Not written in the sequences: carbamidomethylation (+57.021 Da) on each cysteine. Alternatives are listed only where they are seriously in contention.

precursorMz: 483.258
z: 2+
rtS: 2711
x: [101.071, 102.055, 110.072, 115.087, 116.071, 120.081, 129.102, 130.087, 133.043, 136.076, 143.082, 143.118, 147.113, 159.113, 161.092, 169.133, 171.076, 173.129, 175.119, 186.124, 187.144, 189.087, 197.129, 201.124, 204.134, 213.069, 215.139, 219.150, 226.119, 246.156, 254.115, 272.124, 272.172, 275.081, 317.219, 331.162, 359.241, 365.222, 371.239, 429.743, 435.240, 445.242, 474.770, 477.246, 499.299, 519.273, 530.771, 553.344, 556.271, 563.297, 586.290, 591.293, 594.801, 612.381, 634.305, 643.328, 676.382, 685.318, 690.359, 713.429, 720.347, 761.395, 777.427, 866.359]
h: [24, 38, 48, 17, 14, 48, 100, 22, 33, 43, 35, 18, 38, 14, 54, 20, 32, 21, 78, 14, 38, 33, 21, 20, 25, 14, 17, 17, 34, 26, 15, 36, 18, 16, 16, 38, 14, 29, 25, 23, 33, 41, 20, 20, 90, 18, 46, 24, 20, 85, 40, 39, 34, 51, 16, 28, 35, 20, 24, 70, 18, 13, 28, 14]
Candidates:
1. TSTIQIM(+15.99)R (99%)
Modifications: oxidation on M7
Calculated monoisotopic mass: 964.5012 Da
Matched intensity: 33%
Protein match: 60S ribosomal protein L18a (DPMN_117837, A0A9D4GGG1)
Measured neutral mass: 964.501 Da
Order taken from the database: T1-S2, I6-M7
Annotation:
499.299,y4-CH4SO
563.297,y4
175.119,y1
713.429,y6-CH4SO
161.092,a2
612.381,y5-CH4SO
272.124,b3-H2O
676.382,y5
435.240,y3
189.087,b2
171.076,b2-H2O
777.427,y6
371.239,y3-CH4SO
101.071,immonium Q
Another precursor seems to contribute: KSDPQEAVNCLGK [z=3] - y1 147.113, y2 204.134, y3 317.219, b3 331.162, y4 477.246, b5 556.271, y5 591.293, b6 685.318, y6 690.359, y7 761.395

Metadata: Biological source: Dreissena rostriformis bugensis. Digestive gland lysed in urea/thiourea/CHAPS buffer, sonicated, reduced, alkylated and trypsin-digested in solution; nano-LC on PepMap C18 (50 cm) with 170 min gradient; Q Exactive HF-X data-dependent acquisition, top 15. Protein digestion was performed with trypsin. Measured on Q Exactive HF-X.